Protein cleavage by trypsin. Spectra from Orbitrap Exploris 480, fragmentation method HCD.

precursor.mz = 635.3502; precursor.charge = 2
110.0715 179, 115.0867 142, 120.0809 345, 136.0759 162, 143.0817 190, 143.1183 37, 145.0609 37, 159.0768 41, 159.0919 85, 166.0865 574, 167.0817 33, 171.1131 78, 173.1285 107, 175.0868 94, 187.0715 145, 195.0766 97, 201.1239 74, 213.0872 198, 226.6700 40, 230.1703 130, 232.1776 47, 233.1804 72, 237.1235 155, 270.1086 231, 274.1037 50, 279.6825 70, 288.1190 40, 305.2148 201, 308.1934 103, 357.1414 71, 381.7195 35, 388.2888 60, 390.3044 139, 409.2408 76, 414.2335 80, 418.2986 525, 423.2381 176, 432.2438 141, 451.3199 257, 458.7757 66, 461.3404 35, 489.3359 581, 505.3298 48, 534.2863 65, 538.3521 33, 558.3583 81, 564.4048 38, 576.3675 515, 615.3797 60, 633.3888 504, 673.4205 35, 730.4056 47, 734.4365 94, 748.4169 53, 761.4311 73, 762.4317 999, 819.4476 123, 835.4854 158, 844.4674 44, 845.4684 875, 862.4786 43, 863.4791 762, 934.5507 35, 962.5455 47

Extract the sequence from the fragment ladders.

For precursor m/z 635.3502 and charge 2+: neutral mass 1268.686 Da.

b-ion series, N-terminus onward, starting at 1.007 (a proton):
b1 418.2986: +417.2913 = L/I with the terminal +304.21
b2 489.3359: +71.0373 = A
b3 576.3675: +87.0316 = S
b4 633.3888: +57.0213 = G
b5 762.4317: +129.0429 = E
b6 863.4791: +101.0474 = T
b7 962.5455: +99.0664 = V
Step from the last b ion to MH+ less water: 289.14 = a gap, not read here

Putting the steps together: (tmtpro)-LASGETV{289.14}. This is not a full sequence. L is written for L/I.

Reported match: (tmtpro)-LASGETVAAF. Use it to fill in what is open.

AAF weighs 289.143, for the gap of 289.14.
Peptide mass: 1268.694 Da (calculated).

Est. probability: 0.99
Peaks accounted for:
  115.0867 int AA-CO
  120.0809 immonium F
  143.0817 int AA
  143.1183 int VA-CO
  145.0609 int SG
  159.0768 int AS
  166.0865 y1+
  171.1131 int VA
  173.1285 int TV-CO
  187.0715 int GE
  201.1239 int TV
  237.1235 y2+
  270.1086 int GET-H2O
  274.1037 int SGE
  288.1190 int GET
  305.2148 cleaved tag
  390.3044 a1+
  418.2986 b1+
  461.3404 a2+
  489.3359 b2+
  558.3583 b3-H2O+
  576.3675 b3+
  615.3797 b4-H2O+
  633.3888 b4+
  734.4365 a5+
  762.4317 b5+
  835.4854 a6+
  845.4684 b6-H2O+
  863.4791 b6+
  934.5507 a7+
  962.5455 b7+